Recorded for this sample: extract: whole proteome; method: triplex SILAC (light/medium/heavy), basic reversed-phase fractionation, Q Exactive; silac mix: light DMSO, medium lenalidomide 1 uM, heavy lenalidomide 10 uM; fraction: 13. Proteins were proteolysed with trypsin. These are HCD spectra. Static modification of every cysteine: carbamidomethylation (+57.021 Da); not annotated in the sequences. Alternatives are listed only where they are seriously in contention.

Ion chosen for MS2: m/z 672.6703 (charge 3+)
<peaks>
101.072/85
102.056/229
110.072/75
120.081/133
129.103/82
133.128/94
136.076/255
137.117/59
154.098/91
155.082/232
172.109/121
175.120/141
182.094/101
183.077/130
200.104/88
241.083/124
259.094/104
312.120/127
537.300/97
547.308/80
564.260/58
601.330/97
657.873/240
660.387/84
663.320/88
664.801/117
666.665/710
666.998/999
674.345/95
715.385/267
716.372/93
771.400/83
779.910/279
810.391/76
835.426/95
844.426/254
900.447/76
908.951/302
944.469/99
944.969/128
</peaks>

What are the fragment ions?
prec-NH3³⁺ (666.998), prec-H2O³⁺ (666.665), y14²⁺ (908.951), y12²⁺ (779.910), y11²⁺ (715.385), y13²⁺ (844.426), y10²⁺ (657.873), imm E (102.056), y1 (175.120), b2-NH3 (183.077), y15²⁺+i (944.969), b3-NH3 (312.120), internal EE-H2O (241.083), a2 (172.109), internal EE (259.094), b2-H2O (182.094), y15²⁺ (944.469), y9²⁺ (601.330), y8²⁺ (537.300), y13-H2O²⁺ (835.426), b2 (200.104), a1 (101.072), y5 (660.387), y12-NH3²⁺ (771.400), y4 (547.308)

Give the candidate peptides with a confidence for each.
QAEEEDLQREQLQMLR
How sure: 99%

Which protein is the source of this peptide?
Rabenosyn-5 (RBSN, Q9H1K0), residues 511 to 526.

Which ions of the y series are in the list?
y1, y4, y5, y8, y9, y10, y11, y12, y13, y14 and y15.

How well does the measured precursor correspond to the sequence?
The deviation from the calculated m/z of 672.6653 is +7.4 ppm.